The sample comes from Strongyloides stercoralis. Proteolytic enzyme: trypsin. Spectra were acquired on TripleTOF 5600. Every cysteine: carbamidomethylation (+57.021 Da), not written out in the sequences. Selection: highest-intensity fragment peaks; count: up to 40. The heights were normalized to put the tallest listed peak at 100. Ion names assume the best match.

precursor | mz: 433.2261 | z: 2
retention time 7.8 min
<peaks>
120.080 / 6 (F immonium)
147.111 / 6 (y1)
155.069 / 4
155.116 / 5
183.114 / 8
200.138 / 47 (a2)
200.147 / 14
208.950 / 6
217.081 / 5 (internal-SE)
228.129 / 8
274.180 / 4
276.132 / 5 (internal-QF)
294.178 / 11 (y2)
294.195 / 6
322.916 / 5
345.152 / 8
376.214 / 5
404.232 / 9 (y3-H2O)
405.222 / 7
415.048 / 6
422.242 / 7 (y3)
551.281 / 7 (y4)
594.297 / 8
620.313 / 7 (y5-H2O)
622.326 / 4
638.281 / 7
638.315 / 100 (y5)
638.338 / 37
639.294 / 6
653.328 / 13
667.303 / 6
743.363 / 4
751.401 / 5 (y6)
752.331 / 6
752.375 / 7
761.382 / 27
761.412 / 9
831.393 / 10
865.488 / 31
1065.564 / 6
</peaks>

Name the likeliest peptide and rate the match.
{"NISEQFK": "99%"}

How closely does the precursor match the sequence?
By calculation the m/z is 433.2243, which means an error of +4.1 ppm.

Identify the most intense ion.
m/z 638.315 is labelled y5, which refers to the last 5 residues (SEQFK), charge 1+.